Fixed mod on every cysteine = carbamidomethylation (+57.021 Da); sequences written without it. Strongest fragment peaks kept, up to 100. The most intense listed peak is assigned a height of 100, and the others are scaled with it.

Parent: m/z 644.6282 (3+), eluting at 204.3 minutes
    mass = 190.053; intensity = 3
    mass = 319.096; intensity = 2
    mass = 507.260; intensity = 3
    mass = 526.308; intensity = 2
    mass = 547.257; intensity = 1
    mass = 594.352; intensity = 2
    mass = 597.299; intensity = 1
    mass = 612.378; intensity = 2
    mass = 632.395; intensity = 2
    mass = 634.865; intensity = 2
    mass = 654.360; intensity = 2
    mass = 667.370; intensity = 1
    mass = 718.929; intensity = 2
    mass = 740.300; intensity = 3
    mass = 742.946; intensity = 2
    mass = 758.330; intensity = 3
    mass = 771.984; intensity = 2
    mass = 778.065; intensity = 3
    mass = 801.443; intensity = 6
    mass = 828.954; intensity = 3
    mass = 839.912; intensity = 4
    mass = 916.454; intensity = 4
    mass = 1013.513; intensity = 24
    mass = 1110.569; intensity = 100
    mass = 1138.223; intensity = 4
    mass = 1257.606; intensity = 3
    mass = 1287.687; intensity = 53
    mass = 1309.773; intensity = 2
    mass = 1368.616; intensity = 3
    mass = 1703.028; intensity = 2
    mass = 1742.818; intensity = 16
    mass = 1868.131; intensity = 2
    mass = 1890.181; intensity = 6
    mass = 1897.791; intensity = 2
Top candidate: [+42.0106]-M[+15.9949]ELDQM[+15.9949]PPDFQLHTR, 99%
Mods: acetylation on the N-terminus, oxidation on M1 and oxidation on M6; Molecular formula: C82H126N22O28S2; Calculated monoisotopic mass: 1930.8553 Da; Error: +3.8 ppm; Cleavages seen: 9 of 14; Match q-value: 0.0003; From protein: Uncharacterized protein (LOC112294161, A0A2K1J3E5); Location: 1-15; Taxon: Physcomitrium patens; Neutral mass: 1930.863 Da; Order not fixed by the main ion series: L3-Q5, L12-R15
Ions assigned:
526.308: y4
654.360: y5
801.443: y6
916.454: y7
1013.513: y8
507.260: y8²⁺
1110.569: y9
1257.606: y10
1742.818: y14
190.053: b1
319.096: b2
1368.616: y11-NH3

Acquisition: Organism: Physcomitrium patens. The peptides result from digestion with trypsin. Source instrument: LTQ Orbitrap Velos.